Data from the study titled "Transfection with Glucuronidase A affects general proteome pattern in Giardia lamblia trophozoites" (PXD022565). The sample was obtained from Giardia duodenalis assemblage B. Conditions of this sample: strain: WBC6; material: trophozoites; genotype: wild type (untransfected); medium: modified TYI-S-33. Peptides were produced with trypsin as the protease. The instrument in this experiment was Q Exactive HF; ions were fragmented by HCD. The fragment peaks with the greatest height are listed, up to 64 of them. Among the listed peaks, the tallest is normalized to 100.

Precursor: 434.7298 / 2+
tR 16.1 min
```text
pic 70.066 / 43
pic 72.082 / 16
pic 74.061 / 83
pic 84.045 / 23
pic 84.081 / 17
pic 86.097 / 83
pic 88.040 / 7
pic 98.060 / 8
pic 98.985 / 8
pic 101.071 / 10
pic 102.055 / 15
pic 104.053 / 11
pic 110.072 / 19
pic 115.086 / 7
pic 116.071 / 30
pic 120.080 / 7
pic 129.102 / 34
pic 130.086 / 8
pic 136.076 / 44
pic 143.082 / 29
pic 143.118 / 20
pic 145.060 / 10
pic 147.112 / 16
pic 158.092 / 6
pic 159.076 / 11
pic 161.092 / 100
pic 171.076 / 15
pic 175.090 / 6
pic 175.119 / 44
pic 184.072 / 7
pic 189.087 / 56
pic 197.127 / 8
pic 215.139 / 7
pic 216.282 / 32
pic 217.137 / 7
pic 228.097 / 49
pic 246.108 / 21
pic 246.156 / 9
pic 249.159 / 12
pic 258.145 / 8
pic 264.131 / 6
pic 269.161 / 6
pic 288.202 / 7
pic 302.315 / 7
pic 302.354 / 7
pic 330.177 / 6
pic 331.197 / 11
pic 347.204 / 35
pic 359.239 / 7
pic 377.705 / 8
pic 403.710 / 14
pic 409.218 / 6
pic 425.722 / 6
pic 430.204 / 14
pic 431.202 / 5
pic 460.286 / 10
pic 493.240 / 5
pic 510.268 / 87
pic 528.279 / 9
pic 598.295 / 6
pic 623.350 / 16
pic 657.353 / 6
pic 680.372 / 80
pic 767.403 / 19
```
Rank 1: TSGLYTAR
Confidence in the match: high
Modifications: none
Monoisotopic mass: 867.4450 Da
Precursor error: +0.0 ppm
Backbone bonds with an ion: 7 of 7
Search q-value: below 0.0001
Precursor neutral mass: 867.445 Da
Residues the ladder does not order: none
Identified fragments: {"y1": 175.119, "y2": 246.156, "y3": 347.204, "y4": 510.268, "y5": 623.350, "y6": 680.372, "y7": 767.403, "b2": 189.087, "b3": 246.108, "y1-NH3": 158.092, "y3-NH3": 330.177, "y4-NH3": 493.240, "b2-H2O": 171.076, "b3-H2O": 228.097, "a1": 74.061, "a2": 161.092, "precursor-H2O++": 425.722, "SG internal": 145.060, "SGL internal": 258.145, "imm(L/I)": 86.097, "imm(Y)": 136.076}